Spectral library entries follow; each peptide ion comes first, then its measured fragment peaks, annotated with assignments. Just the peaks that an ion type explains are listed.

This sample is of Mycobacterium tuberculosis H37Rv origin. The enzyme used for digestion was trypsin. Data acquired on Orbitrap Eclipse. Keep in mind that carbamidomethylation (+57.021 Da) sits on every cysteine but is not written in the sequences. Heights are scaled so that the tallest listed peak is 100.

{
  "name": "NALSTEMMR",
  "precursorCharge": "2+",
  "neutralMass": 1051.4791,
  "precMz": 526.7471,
  "peaks": [[158.092,37.8,"a2"],[175.119,27.6,"y1"],[186.087,18.8,"b2"],[299.173,13.3,"b3"],[667.292,17.7,"y5"],[754.324,100.0,"y6"],[867.410,51.7,"y7"]]
}
Probability correct: 99%